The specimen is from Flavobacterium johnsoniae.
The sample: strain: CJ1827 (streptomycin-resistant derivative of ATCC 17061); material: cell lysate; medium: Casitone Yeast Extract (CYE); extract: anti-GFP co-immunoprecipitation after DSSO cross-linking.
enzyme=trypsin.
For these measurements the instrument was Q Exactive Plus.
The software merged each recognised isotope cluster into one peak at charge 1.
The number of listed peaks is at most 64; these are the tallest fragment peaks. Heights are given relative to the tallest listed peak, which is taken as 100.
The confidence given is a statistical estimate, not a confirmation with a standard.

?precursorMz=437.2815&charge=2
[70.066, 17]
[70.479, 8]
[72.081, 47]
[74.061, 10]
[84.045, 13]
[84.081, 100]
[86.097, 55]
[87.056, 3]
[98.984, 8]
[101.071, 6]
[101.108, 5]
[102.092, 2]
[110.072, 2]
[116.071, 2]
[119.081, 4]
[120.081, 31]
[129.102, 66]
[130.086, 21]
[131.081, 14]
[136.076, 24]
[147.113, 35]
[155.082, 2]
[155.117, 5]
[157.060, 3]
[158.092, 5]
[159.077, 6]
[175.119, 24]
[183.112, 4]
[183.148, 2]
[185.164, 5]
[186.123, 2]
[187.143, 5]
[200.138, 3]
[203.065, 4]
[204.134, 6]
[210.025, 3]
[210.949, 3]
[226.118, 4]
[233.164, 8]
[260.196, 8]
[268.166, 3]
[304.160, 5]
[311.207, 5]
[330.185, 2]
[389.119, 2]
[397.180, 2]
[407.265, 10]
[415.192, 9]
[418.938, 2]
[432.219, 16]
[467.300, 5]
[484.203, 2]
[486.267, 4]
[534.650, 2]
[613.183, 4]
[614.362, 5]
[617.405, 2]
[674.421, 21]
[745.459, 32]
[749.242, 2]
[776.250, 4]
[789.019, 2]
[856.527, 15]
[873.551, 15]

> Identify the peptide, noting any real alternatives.
KAGPIFLK
Estimated confidence: secure, 99%

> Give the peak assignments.
* 147.11 = y1
* 260.20 = y2
* 407.27 = y3
* 617.41 = y5
* 674.42 = y6
* 745.46 = y7
* 200.14 = b2
* 467.30 = b5
* 614.36 = b6
* 129.10 = y1-H2O
* 130.09 = y1-NH3
* 183.11 = b2-NH3
* 101.11 = a1
* 873.55 = prec
* 226.12 = internal AGP
* 268.17 = internal GPI
* 70.07 = immonium P
* 84.08 = immonium K-NH3
* 86.10 = immonium L/I
* 120.08 = immonium F

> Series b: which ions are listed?
b2, b5 and b6.

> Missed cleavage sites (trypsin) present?
1 (after K1).

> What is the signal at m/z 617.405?
For m/z 617.405, the assignment is y5: the last 5 residues (PIFLK), charge 1+.